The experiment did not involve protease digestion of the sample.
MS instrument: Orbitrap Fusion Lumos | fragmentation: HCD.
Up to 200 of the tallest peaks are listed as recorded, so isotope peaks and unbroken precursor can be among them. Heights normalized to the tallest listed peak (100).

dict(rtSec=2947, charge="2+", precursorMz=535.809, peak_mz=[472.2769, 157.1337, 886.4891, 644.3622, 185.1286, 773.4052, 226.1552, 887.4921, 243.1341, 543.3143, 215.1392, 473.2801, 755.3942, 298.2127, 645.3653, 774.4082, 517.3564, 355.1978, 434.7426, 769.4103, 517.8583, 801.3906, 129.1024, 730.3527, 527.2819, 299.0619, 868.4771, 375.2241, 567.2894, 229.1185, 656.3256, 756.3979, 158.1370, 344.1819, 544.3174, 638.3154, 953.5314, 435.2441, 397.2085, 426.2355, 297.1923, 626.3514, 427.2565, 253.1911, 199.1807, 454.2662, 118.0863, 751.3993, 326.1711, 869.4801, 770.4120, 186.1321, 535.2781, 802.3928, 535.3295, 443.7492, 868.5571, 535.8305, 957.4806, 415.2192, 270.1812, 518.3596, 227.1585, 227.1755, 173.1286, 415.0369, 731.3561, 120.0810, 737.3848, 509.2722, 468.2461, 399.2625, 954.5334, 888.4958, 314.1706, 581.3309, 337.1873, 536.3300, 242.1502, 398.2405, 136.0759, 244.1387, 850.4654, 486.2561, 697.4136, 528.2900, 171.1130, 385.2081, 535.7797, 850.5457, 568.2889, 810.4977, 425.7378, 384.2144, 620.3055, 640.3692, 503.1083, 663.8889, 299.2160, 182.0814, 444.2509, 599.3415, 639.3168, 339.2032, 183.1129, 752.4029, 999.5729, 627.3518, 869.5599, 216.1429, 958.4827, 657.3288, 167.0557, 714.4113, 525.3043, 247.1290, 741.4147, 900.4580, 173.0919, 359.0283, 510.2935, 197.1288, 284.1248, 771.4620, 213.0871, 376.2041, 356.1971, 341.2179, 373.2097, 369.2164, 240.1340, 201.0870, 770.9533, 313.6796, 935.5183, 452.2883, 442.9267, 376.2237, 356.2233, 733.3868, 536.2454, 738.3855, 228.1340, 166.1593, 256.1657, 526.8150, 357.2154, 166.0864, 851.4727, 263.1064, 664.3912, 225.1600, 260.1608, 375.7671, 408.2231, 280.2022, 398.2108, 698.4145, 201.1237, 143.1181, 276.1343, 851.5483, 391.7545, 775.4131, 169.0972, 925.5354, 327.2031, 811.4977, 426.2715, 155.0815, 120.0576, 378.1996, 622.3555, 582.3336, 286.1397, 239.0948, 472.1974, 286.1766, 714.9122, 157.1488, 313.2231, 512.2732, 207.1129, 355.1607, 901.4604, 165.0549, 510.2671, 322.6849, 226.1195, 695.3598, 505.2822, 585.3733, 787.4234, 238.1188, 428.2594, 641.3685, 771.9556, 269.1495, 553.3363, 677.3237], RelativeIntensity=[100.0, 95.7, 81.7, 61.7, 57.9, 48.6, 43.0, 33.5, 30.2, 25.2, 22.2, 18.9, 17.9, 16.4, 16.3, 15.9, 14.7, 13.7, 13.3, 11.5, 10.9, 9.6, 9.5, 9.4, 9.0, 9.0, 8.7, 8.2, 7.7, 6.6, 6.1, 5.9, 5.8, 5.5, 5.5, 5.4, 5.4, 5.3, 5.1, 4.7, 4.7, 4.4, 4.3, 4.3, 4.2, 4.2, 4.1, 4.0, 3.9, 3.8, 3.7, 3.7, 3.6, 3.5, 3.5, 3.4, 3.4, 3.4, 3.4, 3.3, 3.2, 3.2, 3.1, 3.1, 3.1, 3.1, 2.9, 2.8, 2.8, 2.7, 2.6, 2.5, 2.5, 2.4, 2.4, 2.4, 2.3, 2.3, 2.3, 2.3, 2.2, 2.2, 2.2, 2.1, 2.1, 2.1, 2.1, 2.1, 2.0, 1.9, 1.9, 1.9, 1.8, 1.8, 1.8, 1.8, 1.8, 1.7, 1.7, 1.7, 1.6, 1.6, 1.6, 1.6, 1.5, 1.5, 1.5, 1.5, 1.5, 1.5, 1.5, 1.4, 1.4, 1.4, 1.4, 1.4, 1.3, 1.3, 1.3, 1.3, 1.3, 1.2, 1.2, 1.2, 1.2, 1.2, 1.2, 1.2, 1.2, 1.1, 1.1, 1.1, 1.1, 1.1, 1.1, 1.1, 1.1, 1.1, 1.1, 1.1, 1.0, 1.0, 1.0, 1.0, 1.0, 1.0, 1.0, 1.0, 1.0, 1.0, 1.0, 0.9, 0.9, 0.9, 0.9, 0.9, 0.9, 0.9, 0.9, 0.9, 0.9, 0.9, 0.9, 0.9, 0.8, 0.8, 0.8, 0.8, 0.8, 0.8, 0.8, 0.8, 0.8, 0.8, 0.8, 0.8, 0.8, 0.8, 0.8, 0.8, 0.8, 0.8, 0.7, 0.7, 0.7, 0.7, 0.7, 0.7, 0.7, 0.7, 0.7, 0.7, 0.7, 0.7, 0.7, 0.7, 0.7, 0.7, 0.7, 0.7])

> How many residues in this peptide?
10 amino acid residues.

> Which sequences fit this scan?
AILETAPKEV [firm]

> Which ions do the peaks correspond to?
y1 (118.0863) | internal-TA-H2O (155.0815) | a2 (157.1337) | a2 M+1 (158.1370) | internal-AP (169.0972) | internal-TA (173.0919) | b2 (185.1286) | b2 M+1 (186.1321) | internal-IL-CO (199.1807) | internal-LE-CO (215.1392) | internal-LE-CO M+1 (216.1429) | internal-PK (226.1552) | internal-PK M+1 (227.1585) | internal-IL (227.1755) | y2-H2O (229.1185) | internal-LE (243.1341) | internal-LE M+1 (244.1387) | y2 (247.1290) | b3-H2O (280.2022) | internal-APK (297.1923) | b3 (298.2127) | b3 M+1 (299.2160) | y6-H2O++ (313.6796) | y6-NH3++ (314.1706) | y6++ (322.6849) | internal-LET-H2O (326.1711) | internal-PKE-H2O (337.1873) | internal-LET (344.1819) | internal-PKE (355.1978) | y3-H2O (357.2154) | y3 (375.2241) | y3 M+1 (376.2237) | y7-H2O++ (378.1996) | internal-TAPK (398.2405) | a4 (399.2625) | internal-LETA (415.2192) | internal-APKE (426.2355) | b4 (427.2565) | b4 M+1 (428.2594) | y8-H2O++ (434.7426) | y8-H2O++ M+1 (435.2441) | y8++ (443.7492) | y8++ M+1 (444.2509) | y4-H2O (454.2662) | y4 (472.2769) | y4 M+1 (473.2801) | b5-H2O (510.2935) | y5-H2O (525.3043) | y5 (543.3143) | y5 M+1 (544.3174) | b6-H2O (581.3309) | b6-H2O M+1 (582.3336) | b6 (599.3415) | y6-H2O (626.3514) | y6-H2O M+1 (627.3518) | y6 (644.3622) | y6 M+1 (645.3653) | y7-H2O (755.3942) | y7-H2O M+1 (756.3979) | y7 (773.4052) | y7 M+1 (774.4082) | y7 M+2 (775.4131) | y8-H2O (868.4771) | y8-H2O M+1 (869.4801) | y8 (886.4891) | y8 M+1 (887.4921) | y8 M+2 (888.4958) | a9 (925.5354) | b9-H2O (935.5183) | b9 (953.5314) | b9 M+1 (954.5334) | y9 (999.5729)

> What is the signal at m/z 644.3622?
You are looking at y6 at m/z 644.3622, which corresponds to the last 6 residues (TAPKEV), charge 1+.